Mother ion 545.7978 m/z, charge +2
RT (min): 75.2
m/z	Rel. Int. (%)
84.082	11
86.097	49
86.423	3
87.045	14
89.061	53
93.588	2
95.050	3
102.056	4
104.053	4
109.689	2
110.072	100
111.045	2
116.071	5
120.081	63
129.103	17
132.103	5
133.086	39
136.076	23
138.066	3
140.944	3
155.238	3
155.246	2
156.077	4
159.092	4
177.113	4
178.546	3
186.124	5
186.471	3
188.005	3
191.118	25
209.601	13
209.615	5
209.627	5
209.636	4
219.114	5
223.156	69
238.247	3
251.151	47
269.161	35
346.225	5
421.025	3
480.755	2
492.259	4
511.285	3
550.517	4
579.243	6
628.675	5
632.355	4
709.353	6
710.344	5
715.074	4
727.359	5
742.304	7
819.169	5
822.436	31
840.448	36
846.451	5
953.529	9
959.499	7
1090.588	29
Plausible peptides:
1) HIISELEHL (99%)
Modifications: none
Chemical formula: C49H79N13O15
Calculated mass: 1089.5819 Da
Intensity explained: 53%
Cleavages seen: 6 of 8
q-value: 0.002
Protein match: Pleckstrin homology domain-containing family M member 1 (PLEKHM1, Q9Y4G2)
Organism: Homo sapiens
Stretches of unproven order: S4-E5, L6-E7
Peaks accounted for:
* 86.097 = imm L/I
* 102.056 = imm E
* 110.072 = imm H
* 132.103 = y1+
* 223.156 = a2+
* 251.151 = b2+
* 269.161 = y2+
* 346.225 = b3-H2O+
* 511.285 = y4+
* 709.353 = y6-H2O+
* 727.359 = y6+
* 822.436 = b7+
* 840.448 = y7+
* 953.529 = y8+
* 959.499 = b8+
* 1090.588 = prec+

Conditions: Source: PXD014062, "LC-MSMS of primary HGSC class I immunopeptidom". The specimen is from Homo sapiens. Recorded for this sample: material: ovarian tumor tissue; clinical group: high-grade serous ovarian carcinoma; extract: MHC class I immunoprecipitated peptides (W6/32). No protease digestion was performed before the peptides were measured. Data were collected on Q Exactive HF.